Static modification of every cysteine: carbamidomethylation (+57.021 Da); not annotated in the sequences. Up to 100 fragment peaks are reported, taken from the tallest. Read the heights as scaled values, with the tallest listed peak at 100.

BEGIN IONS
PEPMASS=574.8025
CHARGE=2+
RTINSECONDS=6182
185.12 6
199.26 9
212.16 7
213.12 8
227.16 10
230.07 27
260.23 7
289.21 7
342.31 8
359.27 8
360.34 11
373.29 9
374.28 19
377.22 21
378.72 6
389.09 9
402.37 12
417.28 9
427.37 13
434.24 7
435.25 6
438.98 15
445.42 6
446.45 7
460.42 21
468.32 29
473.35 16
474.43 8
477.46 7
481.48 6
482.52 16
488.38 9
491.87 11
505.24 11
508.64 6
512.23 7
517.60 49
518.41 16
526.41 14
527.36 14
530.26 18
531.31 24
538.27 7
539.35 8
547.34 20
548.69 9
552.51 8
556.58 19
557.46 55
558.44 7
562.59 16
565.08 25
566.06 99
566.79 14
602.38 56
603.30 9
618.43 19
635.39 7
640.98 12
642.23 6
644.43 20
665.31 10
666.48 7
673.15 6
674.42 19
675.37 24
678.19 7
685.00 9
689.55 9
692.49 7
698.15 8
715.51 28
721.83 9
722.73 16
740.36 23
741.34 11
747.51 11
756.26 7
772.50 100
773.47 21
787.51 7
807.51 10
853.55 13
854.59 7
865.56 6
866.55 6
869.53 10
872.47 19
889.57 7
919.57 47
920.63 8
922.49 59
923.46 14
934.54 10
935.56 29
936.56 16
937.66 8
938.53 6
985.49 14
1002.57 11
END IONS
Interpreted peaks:
772.50: y7
566.06: prec-H2O²⁺
602.38: y5
517.60: y9²⁺
919.57: y8
715.51: y6
230.07: b2
773.47: y7 iso1
377.22: b3
460.42: y8²⁺
547.34: b5
530.26: b5-NH3
985.49: b9-NH3
1002.57: b9
488.38: y4
603.30: y5 iso1
920.63: y8 iso1
213.12: b2-NH3
359.27: y3
342.31: y3-NH3
212.16: b2-H2O
260.23: y2
889.57: b8
434.24: b4
Call: DNFGLNEVLK
Confidence: 99%
Mods: none; Calculated mass: 1147.5873 Da; Error: +2.7 ppm; Measured neutral mass: 1147.590 Da; Stretches of unproven order: none

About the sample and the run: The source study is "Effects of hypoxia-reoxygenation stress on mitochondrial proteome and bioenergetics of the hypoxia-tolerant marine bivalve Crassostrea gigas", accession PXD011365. This one is from Magallana gigas. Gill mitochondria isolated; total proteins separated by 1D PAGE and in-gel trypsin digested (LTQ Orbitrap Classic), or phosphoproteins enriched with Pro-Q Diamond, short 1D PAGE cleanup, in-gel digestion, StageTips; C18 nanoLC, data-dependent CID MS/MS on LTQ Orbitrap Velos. Sample details: material: gill mitochondria; extract: phosphoprotein-enriched mitochondrial proteins. Protein cleavage by trypsin. Method used for fragmentation: CID. Fragment m/z values are accurate only to about 0.5.